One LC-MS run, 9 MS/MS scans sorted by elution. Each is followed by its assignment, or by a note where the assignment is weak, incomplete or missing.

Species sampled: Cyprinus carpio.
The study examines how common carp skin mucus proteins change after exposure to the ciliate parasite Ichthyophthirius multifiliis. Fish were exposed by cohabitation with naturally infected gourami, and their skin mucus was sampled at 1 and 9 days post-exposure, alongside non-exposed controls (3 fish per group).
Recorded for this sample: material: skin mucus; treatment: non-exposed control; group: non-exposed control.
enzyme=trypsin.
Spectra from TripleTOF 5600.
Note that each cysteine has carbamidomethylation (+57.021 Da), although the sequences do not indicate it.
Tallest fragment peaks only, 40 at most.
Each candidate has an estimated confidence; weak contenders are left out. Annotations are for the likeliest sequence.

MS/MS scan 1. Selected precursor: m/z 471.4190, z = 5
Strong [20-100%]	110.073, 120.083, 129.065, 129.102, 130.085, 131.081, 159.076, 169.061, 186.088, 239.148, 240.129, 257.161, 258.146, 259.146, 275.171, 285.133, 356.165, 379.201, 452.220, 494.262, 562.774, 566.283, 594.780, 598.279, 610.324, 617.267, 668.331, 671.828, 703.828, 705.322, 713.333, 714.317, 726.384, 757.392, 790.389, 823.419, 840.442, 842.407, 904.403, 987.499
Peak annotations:
mz,ion
275.171,y2
790.389,y6
594.780,y9^2+
703.828,y11^2+
159.076,b2
129.102,y1-H2O
130.085,y1-NH3
257.161,y2-H2O
258.146,y2-NH3
726.384,y6-CH4SO
987.499,y8-CH4SO
131.081,a2
110.073,immonium H
120.083,immonium F
Shortlist: {"TGQSSNEDKAFHFNPRM[+15.9949]DQK": "90%"}
Bond coverage: 5 of 19
Species: Cyprinus carpio

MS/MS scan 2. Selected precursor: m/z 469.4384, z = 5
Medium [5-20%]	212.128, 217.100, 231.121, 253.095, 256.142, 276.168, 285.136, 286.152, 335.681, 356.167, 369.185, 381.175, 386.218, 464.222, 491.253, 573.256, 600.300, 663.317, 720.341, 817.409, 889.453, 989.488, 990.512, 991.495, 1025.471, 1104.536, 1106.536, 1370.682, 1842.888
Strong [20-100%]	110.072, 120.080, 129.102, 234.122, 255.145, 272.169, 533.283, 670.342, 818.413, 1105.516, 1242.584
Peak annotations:
mz,ion
272.169,y2
386.218,y3
533.283,y4
670.342,y5
335.681,y5^2+
817.409,y6
989.488,y8
1104.536,y9
255.145,y2-NH3
369.185,y3-NH3
1106.536,y19-H2O^2+
253.095,HD internal
285.136,FH internal
110.072,immonium H
120.080,immonium F
Shortlist: {"INFKTGPTDKHDTAFHFNPR": "90%"}
Bond coverage: 7 of 19

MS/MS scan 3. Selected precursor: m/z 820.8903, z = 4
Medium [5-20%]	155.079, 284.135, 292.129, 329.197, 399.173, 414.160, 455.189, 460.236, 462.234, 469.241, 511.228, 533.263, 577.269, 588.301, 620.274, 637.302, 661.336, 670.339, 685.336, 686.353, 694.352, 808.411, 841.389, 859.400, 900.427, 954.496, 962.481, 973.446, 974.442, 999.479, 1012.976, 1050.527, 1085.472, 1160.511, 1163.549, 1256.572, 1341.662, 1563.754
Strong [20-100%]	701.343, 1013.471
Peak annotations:
mz,ion
329.197,y3
701.343,y7
859.400,y9
973.446,y10
1256.572,y13
292.129,b3
462.234,b5
577.269,b6
1163.549,b13
900.427,b20^2+
1012.976,b23^2+
841.389,y9-H2O
1085.472,y11-NH3
620.274,y13-NH3^2+
455.189,PGENG internal
1013.471,b23^2+ 13C
Shortlist: {"GFSGLDGAKGDTGPAGPKGEPGAPGENGTPGAM[+15.9949]GPR": "85%", "GFSGLDGAKGDTGPAGPKGEPGAPGENGTP[+15.9949]GAMGPR": "5%"}
The doubt is over which residue is modified.
Bond coverage: 10 of 35

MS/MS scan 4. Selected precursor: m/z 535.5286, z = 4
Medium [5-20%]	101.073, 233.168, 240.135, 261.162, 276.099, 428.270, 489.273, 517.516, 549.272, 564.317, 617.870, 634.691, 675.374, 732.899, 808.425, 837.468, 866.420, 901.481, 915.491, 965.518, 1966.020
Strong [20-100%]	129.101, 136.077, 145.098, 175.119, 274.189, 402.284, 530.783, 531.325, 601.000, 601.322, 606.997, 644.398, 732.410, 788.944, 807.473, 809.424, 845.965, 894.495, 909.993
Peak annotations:
mz,ion
175.119,y1
274.189,y2
402.284,y3
531.325,y4
644.398,y5
807.473,y6
894.495,y7
617.870,y10^2+
675.374,y11^2+
732.410,y12^2+
788.944,y13^2+
845.965,y14^2+
564.317,y14^3+
909.993,y15^2+
606.997,y15^3+
1966.020,y16
837.468,y14-NH3^2+
901.481,y15-NH3^2+
145.098,a2
530.783,prec-H2O^4+
276.099,M[+15.9949]Q internal
101.073,immonium Q
136.077,immonium Y
Shortlist: {"ATM[+15.9949]QNLNDRLASYLEKVR as its M+1 isotope": "80%", "ETM[+15.9949]QGLNDRLASYLEKVR": "10%"}
The evidence is split between these peptides.

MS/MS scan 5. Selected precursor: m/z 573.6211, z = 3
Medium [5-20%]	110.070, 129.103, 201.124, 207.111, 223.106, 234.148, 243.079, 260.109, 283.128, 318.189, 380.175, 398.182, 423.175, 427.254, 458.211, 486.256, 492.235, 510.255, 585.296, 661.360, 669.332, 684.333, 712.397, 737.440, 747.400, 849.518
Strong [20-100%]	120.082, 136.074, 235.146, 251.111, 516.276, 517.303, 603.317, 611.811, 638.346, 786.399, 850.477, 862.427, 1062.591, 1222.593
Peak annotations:
mz,ion
234.148,y2
510.255,y4
638.346,y5
1062.591,y9
1222.593,y10
611.811,y10^2+
786.399,y13^2+
129.103,y1-H2O
207.111,a2
260.109,VC internal
120.082,immonium F
136.074,immonium Y
Shortlist: {"FSYVCPDLVKEFSK": "90%"}
Bond coverage: 6 of 13

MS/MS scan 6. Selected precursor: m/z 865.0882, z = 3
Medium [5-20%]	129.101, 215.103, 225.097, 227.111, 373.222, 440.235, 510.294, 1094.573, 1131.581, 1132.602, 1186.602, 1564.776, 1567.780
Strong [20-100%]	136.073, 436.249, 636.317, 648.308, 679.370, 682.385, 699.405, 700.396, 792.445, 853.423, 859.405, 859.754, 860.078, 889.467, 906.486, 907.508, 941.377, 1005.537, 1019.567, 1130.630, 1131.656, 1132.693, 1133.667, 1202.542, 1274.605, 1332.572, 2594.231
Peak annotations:
mz,ion
436.249,y4
679.370,y6
792.445,y7
906.486,y8
1019.567,y9
510.294,y9^2+
129.101,y1-H2O
889.467,y8-NH3
941.377,b8-NH3
859.405,prec-NH3^3+
Shortlist: {"EGNDLYHEMIESGVINLKDTTSK": "60%"}

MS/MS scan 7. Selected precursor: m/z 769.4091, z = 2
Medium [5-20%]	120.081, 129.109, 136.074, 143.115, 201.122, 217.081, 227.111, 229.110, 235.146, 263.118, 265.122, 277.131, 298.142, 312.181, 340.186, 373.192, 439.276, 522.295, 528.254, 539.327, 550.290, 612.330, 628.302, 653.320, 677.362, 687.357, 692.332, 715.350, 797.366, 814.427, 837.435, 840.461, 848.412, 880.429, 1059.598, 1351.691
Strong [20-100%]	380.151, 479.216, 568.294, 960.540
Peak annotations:
mz,ion
522.295,y4
960.540,y8
1059.598,y9
1351.691,y11
479.216,b4
298.142,b3-H2O
340.186,PEI internal
568.294,PEIVE internal
120.081,immonium F
136.074,immonium Y
Shortlist: {"VSEYVPEIVEFVK": "90%"}
Bond coverage: 4 of 12

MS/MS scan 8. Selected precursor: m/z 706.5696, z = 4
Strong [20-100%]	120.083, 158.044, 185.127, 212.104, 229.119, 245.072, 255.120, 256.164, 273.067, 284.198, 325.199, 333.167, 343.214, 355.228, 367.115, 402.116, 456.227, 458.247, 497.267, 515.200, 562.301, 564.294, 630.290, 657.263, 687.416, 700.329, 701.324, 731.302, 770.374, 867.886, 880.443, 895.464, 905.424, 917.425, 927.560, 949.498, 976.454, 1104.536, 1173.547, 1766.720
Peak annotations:
mz,ion
343.214,y3
458.247,y4
630.290,y6
701.324,y7
905.424,y9
976.454,y10
1104.536,y11
158.044,b1
325.199,y3-H2O
284.198,ALV internal
120.083,immonium F
Shortlist: {"[+42.0106]-DEEIAALVVDNGSGM[+15.9949]CKAGFAGDDAPR": "85%", "DEEIAALVVDNGSGM[+15.9949]CK[+42.0106]AGFAGDDAPR": "5%"}
The doubt is over which residue is modified.
Bond coverage: 8 of 26
Species: Cyprinus carpio

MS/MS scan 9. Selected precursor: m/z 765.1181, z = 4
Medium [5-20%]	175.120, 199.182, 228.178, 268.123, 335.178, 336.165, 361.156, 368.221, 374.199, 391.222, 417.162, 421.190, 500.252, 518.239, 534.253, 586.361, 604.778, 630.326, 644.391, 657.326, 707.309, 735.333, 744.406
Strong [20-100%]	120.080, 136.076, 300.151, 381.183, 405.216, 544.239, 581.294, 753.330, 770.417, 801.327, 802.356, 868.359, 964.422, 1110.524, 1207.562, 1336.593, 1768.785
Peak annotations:
mz,ion
175.120,y1
581.294,y4
753.330,y6
868.359,y7
1207.562,y10
1336.593,y11
1768.785,y15
421.190,b3
518.239,b4
964.422,b8
735.333,y6-H2O
544.239,PPGEY internal
657.326,PPGEYL internal
120.080,immonium F
136.076,immonium Y
Shortlist: {"FCLPPGEYLIVPSTFEPNKDGDFCVR": "90%"}
Bond coverage: 10 of 25